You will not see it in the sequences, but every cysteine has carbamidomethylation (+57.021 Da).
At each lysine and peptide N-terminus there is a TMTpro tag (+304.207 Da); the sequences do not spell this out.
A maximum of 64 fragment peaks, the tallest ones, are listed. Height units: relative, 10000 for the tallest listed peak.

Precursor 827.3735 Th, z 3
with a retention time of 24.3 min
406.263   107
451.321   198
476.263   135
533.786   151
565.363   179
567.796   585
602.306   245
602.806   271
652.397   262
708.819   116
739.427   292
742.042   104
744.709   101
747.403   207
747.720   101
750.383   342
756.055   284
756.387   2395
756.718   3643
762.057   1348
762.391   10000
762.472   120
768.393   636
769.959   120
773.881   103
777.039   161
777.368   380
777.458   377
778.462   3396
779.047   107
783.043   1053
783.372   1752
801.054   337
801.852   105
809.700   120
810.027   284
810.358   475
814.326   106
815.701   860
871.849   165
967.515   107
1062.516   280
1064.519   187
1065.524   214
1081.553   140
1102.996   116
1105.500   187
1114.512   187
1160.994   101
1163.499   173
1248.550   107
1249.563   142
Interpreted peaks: {"y(1) +K": 451.321, "y(2) +N": 565.363, "y(3) +S": 652.397, "y(4) +S": 739.427, "y(6) +NN": 967.515, "y(7) +N": 1081.553, "y(8) +S[+79.9663]": 1248.550, "b(1) +T": 406.263, "b(6)++": 476.263, "b(11)++": 814.326, "b(8)-H3PO4++": 567.796, "y(8) M+1": 1249.563}
Possible sequences: {"TNTSSRNS[+79.9663]S[+79.9663]NNNSSNK": "65%", "TNTSS[+79.9663]RNSS[+79.9663]NNNSSNK": "10%", "TNTS[+79.9663]SRNSS[+79.9663]NNNSSNK": "5%", "TNT[+79.9663]SSRNSS[+79.9663]NNNSSNK": "5%"}
The peaks do not settle the modification site.
From protein: SNF2 helicase, putative (PF3D7_0624600, C6KT82); Location: 2648-2663; Measured neutral mass: 2479.099 Da

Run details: Source species: Plasmodium falciparum 3D7. The proteins underwent trypsin digestion. Acquisition details: instrument Orbitrap Eclipse, fragmentation CID.